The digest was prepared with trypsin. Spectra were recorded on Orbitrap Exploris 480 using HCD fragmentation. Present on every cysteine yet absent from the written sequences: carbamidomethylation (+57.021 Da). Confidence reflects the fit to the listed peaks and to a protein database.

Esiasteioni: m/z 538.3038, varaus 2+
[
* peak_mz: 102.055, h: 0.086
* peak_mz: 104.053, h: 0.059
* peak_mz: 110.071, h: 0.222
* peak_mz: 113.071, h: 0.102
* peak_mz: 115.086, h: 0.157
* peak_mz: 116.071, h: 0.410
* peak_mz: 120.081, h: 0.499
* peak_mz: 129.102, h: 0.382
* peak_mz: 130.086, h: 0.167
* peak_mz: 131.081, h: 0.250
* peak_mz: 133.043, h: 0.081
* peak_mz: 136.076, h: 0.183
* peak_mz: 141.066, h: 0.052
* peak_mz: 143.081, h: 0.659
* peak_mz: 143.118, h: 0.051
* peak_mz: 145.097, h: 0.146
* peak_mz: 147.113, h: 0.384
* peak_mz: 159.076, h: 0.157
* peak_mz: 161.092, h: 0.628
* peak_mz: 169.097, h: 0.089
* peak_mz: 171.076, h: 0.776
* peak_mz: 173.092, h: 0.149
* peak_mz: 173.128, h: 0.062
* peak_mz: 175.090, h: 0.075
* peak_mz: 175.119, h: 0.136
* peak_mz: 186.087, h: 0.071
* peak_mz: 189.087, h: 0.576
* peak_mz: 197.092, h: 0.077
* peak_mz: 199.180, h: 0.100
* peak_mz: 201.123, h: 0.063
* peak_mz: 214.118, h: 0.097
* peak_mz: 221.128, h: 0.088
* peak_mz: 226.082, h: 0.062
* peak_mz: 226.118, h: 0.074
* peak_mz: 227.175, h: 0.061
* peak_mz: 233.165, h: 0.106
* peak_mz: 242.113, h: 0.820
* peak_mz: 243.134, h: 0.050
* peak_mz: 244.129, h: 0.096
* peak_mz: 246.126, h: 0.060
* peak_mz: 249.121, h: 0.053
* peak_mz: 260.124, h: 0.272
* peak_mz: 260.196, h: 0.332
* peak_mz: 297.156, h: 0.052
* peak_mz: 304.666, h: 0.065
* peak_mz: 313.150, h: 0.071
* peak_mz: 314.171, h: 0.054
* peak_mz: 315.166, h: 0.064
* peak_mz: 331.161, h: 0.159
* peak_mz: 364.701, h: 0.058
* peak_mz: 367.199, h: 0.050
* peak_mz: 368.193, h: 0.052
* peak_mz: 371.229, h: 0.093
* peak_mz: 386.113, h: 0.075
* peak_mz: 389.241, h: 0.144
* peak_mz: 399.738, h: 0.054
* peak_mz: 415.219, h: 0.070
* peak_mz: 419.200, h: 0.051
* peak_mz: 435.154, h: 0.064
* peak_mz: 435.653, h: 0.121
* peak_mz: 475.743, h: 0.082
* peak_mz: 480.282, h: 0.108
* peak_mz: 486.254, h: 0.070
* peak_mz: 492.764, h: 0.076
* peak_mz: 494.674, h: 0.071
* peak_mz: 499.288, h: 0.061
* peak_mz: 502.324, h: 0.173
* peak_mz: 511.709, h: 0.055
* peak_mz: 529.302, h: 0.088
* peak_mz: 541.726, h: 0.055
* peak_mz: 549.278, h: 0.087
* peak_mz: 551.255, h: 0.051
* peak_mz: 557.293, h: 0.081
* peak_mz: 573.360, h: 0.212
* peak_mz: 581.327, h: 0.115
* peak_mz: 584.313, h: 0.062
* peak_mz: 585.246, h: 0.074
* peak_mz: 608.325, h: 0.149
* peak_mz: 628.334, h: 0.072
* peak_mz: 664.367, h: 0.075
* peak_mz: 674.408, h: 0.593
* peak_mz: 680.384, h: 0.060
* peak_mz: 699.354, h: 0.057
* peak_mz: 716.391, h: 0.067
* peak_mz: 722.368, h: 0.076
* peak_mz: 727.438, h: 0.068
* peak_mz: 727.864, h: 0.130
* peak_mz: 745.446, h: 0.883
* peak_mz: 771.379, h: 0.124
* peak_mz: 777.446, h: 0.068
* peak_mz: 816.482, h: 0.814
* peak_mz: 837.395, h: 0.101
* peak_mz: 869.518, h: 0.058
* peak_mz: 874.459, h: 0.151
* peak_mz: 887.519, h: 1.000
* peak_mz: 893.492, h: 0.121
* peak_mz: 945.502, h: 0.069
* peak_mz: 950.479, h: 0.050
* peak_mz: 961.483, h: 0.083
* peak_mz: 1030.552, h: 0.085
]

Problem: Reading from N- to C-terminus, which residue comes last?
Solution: That is lysine (K).

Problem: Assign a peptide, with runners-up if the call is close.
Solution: STAAATALELK [very high, 99%]

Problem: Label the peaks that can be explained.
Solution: [(887.519, "y(9)"), (745.446, "y(7)"), (242.113, "b(3)-H2O"), (816.482, "y(8)"), (171.076, "b(2)-H2O"), (143.081, "int(AA)"), (161.092, "a(2)"), (674.408, "y(6)"), (189.087, "b(2)"), (147.113, "y(1)"), (129.102, "y(1)-H2O"), (260.196, "y(2)"), (260.124, "b(3)"), (573.360, "y(5)"), (502.324, "y(4)"), (130.086, "y(1)-NH3"), (331.161, "b(4)"), (115.086, "int(AA-CO)"), (173.092, "int(TA)"), (145.097, "int(TA-CO)"), (389.241, "y(3)"), (214.118, "int(AAA)"), (244.129, "int(TAA)"), (371.229, "y(3)-H2O"), (529.302, "prec-H2O 2+"), (102.055, "Imm-E"), (226.118, "int(TAA-H2O)"), (313.150, "b(4)-H2O"), (415.219, "int(TALE)"), (727.438, "y(7)-H2O"), (315.166, "int(TAAA)"), (314.171, "int(ALE)"), (399.738, "y(8)-H2O 2+"), (243.134, "int(LE)")]